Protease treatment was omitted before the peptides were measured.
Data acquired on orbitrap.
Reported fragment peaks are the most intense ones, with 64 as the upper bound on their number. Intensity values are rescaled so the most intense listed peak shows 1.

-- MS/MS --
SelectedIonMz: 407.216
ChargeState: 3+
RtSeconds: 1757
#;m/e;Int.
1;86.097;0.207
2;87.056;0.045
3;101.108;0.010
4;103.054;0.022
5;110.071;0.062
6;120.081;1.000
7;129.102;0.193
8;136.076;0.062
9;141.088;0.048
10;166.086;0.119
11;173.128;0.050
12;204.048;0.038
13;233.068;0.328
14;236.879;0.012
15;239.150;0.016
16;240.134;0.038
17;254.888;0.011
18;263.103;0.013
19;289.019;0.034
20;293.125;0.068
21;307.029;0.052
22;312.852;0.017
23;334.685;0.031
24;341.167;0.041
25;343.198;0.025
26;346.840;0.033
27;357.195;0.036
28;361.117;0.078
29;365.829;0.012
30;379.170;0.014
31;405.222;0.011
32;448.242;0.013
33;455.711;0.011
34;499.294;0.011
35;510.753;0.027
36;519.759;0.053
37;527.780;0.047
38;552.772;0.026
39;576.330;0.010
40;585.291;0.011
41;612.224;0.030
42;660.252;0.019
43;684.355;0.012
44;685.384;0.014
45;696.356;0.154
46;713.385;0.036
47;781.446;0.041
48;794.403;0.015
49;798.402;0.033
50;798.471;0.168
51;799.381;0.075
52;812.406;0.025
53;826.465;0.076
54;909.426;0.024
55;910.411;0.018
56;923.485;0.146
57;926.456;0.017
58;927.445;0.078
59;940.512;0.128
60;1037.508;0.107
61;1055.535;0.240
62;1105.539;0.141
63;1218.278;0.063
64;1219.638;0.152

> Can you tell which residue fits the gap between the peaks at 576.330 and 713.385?
A residue mass of 137.059, that of histidine (H), matches the observed gap of 137.055.

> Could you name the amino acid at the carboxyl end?
Phenylalanine, written F.

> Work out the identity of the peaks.
120.081 → b2-H2O++
86.097 → immonium L/I
798.471 → a6
696.356 → b5-NH3
1219.638 → p
923.485 → b7-NH3
940.512 → b7
166.086 → y1
826.465 → b6
136.076 → immonium Y
110.071 → immonium H
527.780 → b8++
87.056 → immonium N
240.134 → b2-NH3
713.385 → b5
357.195 → b5++
239.150 → b2-H2O
685.384 → a5
263.103 → y2-NH3
405.222 → b6-NH3++
585.291 → internal QYRH
576.330 → b4
101.108 → a1

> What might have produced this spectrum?
KQYRHINNF [almost certain, 99%]

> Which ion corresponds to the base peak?
m/z 120.081 is due to b2-H2O++, that is, the first 2 residues (KQ), charge 2+ after loss of water.